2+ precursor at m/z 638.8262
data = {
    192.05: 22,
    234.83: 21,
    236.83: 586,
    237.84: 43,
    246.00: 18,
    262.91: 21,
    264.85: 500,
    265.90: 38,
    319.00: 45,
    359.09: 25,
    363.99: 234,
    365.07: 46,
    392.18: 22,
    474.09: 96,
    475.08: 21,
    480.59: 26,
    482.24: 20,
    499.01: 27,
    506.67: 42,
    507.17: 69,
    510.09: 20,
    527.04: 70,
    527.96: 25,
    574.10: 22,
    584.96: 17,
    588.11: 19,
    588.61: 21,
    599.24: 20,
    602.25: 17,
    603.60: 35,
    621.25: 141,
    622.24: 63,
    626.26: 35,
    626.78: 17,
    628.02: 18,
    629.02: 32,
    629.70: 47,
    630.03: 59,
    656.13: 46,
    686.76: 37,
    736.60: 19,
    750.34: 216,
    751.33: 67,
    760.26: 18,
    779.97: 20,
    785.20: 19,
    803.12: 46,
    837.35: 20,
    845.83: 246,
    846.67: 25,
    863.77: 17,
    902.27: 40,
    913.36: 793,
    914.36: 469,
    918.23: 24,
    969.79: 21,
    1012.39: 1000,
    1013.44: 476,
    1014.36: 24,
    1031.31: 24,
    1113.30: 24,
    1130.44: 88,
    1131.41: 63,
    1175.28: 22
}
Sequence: TYVYEFDLVK, confident, 99%
Precursor error: -0.7 ppm
Share of listed intensity explained: 82%
Bond coverage: 8 of 9
Order not fixed by the main ion series: T1-Y2
Peak annotations: y2 (246.00) | y3 (359.09) | y4 (474.09) | y5 (621.25) | y6 (750.34) | y7 (913.36) | y8 (1012.39) | y8²⁺ (506.67) | b2 (264.85) | b3 (363.99) | b4 (527.04) | b5 (656.13) | b6 (803.12) | b7 (918.23) | b8 (1031.31) | b9 (1130.44) | b6-H2O (785.20) | a2 (236.83) | a4 (499.01) | precursor-H2O²⁺ (629.70) | b3 isotope (365.07) | y4 isotope (475.08) | b4 isotope (527.96) | y5 isotope (622.24) | y6 isotope (751.33) | y7 isotope (914.36) | y8 isotope (1013.44) | b9 isotope (1131.41)

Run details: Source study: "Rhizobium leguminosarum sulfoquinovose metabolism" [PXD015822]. Sample: Rhizobium cf. leguminosarum. Experimental condition: material: whole cell lysate; treatment: sulfoquinovose. Digestion protease: trypsin. Note that the data were acquired on LTQ Orbitrap Elite with CID fragmentation. Fragment tolerance: 0.5 m/z.